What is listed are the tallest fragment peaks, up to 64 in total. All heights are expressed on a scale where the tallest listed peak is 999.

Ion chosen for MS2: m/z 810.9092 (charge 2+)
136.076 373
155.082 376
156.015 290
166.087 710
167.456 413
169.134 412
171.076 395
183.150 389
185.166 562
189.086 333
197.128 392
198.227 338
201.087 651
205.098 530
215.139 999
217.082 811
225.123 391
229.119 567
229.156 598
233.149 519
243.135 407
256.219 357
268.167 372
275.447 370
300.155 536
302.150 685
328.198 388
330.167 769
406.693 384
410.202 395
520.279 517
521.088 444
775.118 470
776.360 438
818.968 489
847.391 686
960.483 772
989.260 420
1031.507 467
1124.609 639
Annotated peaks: {"y2 +TL": 233.149, "b3 +AKQ": 328.198, "b7": 776.360, "b8 +A": 847.391, "b9 +I": 960.483, "b10 +A": 1031.507, "y2-H2O": 215.139, "y3-H2O": 330.167, "int. DAI": 300.155}
Sequence: AKQAFDDAIAELDTL (0.90)
PTMs: none; Elemental formula: C71H113N17O26; Calculated mass: 1619.8043 Da; Error: -0.3 ppm; Share of listed intensity explained: 28%; Cleavages seen: 6 of 14; Observed mass: 1619.804 Da

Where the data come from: The origin of the sample is Caenorhabditis elegans. The sample: strain: syp-4::ha(ie29); gfp::cosa-1(meIs8); genotype: HA-tagged SYP-4, GFP-tagged COSA-1; material: meiotic nuclei from germline; time: young adult (48 hours after L1); medium: peptone-enriched nematode growth medium with E. coli OP50; treatment: bait: anti-HA antibody (SYP-4::HA); extract: anti-HA immunoprecipitation, in-gel digestion. Digested with chymotrypsin.